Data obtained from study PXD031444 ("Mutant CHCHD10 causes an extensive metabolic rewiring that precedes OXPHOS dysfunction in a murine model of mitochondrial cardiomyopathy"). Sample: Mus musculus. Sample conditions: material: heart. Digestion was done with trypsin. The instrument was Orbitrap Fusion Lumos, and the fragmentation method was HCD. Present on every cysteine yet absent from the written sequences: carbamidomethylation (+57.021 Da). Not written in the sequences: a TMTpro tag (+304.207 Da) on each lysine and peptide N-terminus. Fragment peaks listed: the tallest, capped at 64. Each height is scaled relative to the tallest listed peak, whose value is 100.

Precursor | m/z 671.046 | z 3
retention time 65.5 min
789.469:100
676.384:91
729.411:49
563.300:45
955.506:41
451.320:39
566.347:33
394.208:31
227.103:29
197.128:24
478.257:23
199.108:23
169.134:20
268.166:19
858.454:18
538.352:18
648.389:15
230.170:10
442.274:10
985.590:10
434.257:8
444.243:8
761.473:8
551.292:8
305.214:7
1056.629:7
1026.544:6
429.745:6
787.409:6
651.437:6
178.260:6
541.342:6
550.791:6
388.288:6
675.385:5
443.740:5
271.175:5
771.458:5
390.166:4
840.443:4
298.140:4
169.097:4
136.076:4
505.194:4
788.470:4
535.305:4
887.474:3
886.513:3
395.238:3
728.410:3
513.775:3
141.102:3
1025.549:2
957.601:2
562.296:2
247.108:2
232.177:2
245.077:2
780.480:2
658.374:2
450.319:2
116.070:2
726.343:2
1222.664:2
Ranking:
1. EEIIPVAPEYDK 99%
PTMs: only the fixed ones
Formula: C80[13C]14H149N15[15N]4O28
Bond coverage: 11 of 11
From protein: Medium-chain specific acyl-CoA dehydrogenase, mitochondrial (Acadm, P45952)
Protein positions: 58-69
Species: Mus musculus
Measured neutral mass: 2010.116 Da
Order not fixed by the main ion series: none
Peak identities: 136.076 [immonium Y], 141.102 [int AP-CO], 169.097 [int AP], 169.134 [int PV-CO], 197.128 [int PV], 199.108 [int PE-CO], 227.103 [int PE], 268.166 [int PVA], 298.140 [int APE], 305.214 [tag ion], 390.166 [int PEY], 434.257 [b1], 451.320 [y1], 478.257 [y5^2+], 505.194 [int PEYD], 513.775 [y6^2+], 535.305 [a2], 563.300 [b2], 566.347 [y2], 648.389 [a3], 658.374 [b3-H2O], 676.384 [b3], 729.411 [y3], 761.473 [a4], 771.458 [b4-H2O], 789.469 [b4], 840.443 [y4-H2O], 858.454 [y4], 886.513 [b5], 955.506 [y5], 957.601 [a6], 985.590 [b6], 1026.544 [y6], 1056.629 [b7], 1222.664 [y8]